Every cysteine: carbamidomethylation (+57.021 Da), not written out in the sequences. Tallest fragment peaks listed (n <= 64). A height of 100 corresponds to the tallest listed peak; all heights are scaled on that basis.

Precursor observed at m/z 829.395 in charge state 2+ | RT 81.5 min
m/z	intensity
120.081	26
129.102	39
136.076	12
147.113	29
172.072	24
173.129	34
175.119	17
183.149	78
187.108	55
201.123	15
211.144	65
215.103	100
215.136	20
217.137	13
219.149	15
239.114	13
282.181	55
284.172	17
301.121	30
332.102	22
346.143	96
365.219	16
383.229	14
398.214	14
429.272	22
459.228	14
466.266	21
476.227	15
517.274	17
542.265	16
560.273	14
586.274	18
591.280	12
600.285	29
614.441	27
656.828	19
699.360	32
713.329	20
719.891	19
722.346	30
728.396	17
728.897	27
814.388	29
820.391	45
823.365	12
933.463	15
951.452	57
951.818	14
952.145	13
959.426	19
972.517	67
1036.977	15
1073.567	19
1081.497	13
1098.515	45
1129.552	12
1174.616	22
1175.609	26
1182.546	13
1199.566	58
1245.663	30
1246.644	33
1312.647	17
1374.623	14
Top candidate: DVMITFHDLGMNHK
ID confidence: 99%
Other contenders: none
Calculated mass: 1656.7752 Da
Share of listed intensity explained: 50%
Bond coverage: 11 of 13
Source protein: Protein NDRG3 (NEMVEDRAFT_v1g247562, A7SUY2)
Position in protein: 40-53
Organism: Nematostella vectensis
Precursor neutral mass: 1656.775 Da
Order not shown by the fragments: D1-V2, G10-M11
Marked peaks: 147.113 y1 +K, 284.172 y2 +H, 398.214 y3 +N, 586.274 y5 +GM, 699.360 y6 +L, 814.388 y7 +D, 951.452 y8 +H, 476.227 y8 2+, 1098.515 y9 +F, 1199.566 y10 +T, 600.285 y10 2+, 1312.647 y11 +I, 656.828 y11 2+, 722.346 y12 2+ +M, 215.103 b2 +DV, 346.143 b3 +M, 459.228 b4 +I, 560.273 b5 +T, 959.426 b8 +FHD, 1374.623 b12, 129.102 y1-H2O, 1081.497 y9-NH3, 1182.546 y10-NH3, 591.280 y10-H2O 2+, 542.265 b5-H2O, 187.108 a2, 820.391 parent-H2O 2+, 120.081 Imm-F

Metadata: Species sampled: Nematostella vectensis. The proteins had been digested by trypsin. Spectra were acquired by HCD fragmentation; the instrument was Q Exactive.